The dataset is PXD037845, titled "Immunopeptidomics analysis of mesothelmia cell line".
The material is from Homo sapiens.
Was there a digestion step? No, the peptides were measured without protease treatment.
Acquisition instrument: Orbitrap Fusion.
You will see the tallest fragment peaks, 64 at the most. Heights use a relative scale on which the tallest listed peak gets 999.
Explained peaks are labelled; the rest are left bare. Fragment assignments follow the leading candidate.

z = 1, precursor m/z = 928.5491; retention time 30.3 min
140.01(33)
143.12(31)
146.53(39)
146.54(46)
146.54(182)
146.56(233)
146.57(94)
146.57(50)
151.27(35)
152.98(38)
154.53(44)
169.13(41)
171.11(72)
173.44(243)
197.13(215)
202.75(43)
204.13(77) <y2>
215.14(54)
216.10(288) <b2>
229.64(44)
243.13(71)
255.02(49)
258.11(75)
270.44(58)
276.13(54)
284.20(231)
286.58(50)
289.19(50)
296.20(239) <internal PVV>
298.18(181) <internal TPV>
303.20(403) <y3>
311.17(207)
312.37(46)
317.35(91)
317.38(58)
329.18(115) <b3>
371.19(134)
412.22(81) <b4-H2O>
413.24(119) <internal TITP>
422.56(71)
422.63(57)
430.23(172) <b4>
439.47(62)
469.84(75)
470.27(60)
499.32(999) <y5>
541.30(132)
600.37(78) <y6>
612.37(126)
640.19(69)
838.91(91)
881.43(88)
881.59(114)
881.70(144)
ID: NTITPVVGK
P(correct): 99%
Elemental formula: C41H73N11O13 | Theoretical neutral mass: 927.5389 Da | Mass error: +3.1 ppm | Explained intensity: 42% | Protein match: Chromodomain-helicase-DNA-binding protein 8 (CHD8, Q9HCK8) | Residues: 534-542 | Stretches of unproven order: N1-T2, P5-V6, G8-K9